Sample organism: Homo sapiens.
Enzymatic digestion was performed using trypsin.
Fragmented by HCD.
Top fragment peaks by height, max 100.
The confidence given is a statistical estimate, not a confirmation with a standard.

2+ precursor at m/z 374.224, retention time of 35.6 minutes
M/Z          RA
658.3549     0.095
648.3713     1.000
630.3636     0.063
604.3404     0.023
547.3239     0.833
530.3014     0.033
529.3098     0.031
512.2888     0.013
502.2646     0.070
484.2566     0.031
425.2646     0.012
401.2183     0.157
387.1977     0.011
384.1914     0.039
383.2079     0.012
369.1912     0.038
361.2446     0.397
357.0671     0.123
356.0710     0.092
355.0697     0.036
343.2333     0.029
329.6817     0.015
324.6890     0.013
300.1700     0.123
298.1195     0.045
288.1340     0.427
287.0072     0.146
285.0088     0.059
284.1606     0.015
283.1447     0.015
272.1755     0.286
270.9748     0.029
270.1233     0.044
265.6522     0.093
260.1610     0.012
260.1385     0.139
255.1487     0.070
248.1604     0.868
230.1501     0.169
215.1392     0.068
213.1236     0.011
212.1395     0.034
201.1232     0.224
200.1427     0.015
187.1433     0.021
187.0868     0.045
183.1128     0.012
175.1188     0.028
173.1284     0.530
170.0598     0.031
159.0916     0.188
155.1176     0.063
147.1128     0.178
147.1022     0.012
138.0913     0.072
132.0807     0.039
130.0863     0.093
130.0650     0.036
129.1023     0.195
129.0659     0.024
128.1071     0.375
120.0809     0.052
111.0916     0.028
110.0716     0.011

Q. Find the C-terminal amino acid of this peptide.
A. K (lysine).

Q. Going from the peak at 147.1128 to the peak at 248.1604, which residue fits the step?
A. The distance between the peaks is 101.0476, which fits the residue mass of threonine (T), 101.0477.

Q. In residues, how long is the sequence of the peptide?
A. Number of residues: 6.

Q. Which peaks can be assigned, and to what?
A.
m/z 147.1128: y1 +K
m/z 248.1604: y2 +T
m/z 361.2446: y3 +I
m/z 547.3239: y4 +W
m/z 648.3713: y5 +T
m/z 324.6890: y5++
m/z 201.1232: b2 +VT
m/z 129.1023: y1-H2O
m/z 130.0863: y1-NH3
m/z 230.1501: y2-H2O
m/z 343.2333: y3-H2O
m/z 529.3098: y4-H2O
m/z 530.3014: y4-NH3
m/z 265.6522: y4-NH3++
m/z 630.3636: y5-H2O
m/z 183.1128: b2-H2O
m/z 369.1912: b3-H2O
m/z 173.1284: a2
m/z 187.1433: int IT-CO
m/z 215.1392: int IT
m/z 260.1385: int TW-CO
m/z 270.1233: int TW-H2O
m/z 272.1755: int WI-CO
m/z 288.1340: int TW
m/z 300.1700: int WI
m/z 383.2079: int TWI-H2O
m/z 401.2183: int TWI
m/z 502.2646: int TWIT
m/z 159.0916: W immonium

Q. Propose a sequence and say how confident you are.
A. VTWITK, confident, 99%

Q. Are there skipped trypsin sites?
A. It has none.